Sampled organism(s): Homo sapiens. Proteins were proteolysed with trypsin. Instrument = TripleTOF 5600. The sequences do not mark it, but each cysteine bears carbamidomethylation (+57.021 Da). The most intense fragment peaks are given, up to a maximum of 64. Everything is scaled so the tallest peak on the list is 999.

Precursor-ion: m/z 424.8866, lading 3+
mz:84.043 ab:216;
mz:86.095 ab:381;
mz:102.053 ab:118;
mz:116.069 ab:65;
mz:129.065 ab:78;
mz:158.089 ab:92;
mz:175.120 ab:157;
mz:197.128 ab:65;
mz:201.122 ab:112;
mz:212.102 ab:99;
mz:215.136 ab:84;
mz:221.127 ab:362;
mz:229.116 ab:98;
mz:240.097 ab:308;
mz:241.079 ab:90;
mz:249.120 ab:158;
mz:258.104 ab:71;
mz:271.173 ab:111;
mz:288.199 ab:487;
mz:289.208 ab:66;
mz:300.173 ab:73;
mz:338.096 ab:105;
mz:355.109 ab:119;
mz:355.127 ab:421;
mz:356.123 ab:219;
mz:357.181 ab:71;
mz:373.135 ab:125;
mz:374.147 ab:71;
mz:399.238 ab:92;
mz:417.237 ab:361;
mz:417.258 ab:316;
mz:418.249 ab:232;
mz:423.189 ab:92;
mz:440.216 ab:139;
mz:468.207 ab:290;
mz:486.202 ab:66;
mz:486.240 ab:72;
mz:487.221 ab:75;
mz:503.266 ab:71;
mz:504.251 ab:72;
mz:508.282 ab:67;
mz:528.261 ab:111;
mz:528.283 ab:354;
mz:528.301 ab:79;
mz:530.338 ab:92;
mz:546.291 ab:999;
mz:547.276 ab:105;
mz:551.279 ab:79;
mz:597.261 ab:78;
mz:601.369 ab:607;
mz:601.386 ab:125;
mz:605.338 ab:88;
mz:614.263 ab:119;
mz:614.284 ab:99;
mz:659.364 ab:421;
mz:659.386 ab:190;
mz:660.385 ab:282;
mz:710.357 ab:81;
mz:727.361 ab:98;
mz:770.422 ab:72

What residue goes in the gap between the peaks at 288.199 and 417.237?
Difference 129.038, in line with glutamate (E) (residue mass 129.043).

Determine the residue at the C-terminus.
R, that is, arginine.

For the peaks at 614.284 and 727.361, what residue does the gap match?
The interval measures 113.077 and matches leucine or isoleucine (L/I), residue mass 113.084.

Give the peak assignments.
175.12 y1 +R, 288.20 y2 +L, 417.24 y3 +E, 546.29 y4 +E, 659.36 y5 +L, 508.28 y8++ +DLQ, 258.10 b2 +EQ, 373.14 b3 +D, 614.28 b5 +LQ, 727.36 b6 +L, 158.09 y1-NH3, 271.17 y2-NH3, 399.24 y3-H2O, 528.28 y4-H2O, 240.10 b2-H2O, 241.08 b2-NH3, 355.13 b3-H2O, 468.21 b4-H2O, 597.26 b5-NH3, 86.10 imm L/I

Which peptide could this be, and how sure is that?
1) EQDLQLEELR (high, 99%)